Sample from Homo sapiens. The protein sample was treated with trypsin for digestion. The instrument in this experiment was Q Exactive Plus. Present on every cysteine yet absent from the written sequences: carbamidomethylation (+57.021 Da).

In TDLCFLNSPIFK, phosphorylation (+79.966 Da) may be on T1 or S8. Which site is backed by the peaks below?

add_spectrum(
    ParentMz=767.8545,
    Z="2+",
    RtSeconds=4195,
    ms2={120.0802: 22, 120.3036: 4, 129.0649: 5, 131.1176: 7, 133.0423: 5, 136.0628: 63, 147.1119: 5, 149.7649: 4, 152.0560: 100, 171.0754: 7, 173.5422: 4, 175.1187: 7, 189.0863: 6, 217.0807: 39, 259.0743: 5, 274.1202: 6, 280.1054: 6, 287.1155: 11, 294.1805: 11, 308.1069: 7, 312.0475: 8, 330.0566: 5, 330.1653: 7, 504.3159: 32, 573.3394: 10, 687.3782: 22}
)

The modification lies on S8, hence TDLCFLNS(ph)PIFK. The assignment to S8 agrees with b2+ at 217.0807 and b3+ at 330.1653, while the assignment to T1 does not.

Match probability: 99%
Marked peaks: F immonium at 120.0802 | C(cam) immonium at 133.0423 | y1+ at 147.1119 | a2+ at 189.0863 | b2+ at 217.0807 | y2+ at 294.1805 | b3+ at 330.1653 | y4+ at 504.3159 | y5-H3PO4+ at 573.3394 | y6-H3PO4+ at 687.3782